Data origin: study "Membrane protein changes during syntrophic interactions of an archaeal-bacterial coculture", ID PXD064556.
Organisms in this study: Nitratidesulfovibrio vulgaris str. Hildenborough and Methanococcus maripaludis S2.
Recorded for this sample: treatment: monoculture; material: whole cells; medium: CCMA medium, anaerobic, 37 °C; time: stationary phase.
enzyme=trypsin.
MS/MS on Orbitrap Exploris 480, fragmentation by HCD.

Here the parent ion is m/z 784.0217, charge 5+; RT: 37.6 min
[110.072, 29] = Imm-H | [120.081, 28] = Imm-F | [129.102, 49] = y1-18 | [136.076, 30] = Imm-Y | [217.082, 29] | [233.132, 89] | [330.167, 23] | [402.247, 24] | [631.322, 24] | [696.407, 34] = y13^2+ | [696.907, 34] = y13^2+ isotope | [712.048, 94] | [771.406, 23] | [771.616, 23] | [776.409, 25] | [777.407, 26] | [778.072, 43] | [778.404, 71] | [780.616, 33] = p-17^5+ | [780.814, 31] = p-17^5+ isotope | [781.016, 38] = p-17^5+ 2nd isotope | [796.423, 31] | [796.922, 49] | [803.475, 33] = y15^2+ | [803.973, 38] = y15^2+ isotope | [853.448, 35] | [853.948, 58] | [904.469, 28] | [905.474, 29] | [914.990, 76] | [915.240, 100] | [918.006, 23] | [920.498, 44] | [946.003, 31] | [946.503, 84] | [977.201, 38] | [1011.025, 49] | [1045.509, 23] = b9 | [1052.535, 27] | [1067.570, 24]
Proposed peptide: MIPKEEIM[+15.9949]GIFEKYNKDEVTIVTVGSHTSLHILK (uncertain) / M[+15.9949]IPKEEIMGIFEKYNKDEVTIVTVGSHTSLHILK (outside chance)
Same sequence; the site is what is uncertain.
Measured neutral mass: 3915.072 Da
Probable co-eluting peptide: TDLEGKNPLEYALQDMKGIGR (3+), giving b2 (217.08), b3 (330.17), y4 (402.25), y7 (776.41), y8 (904.47)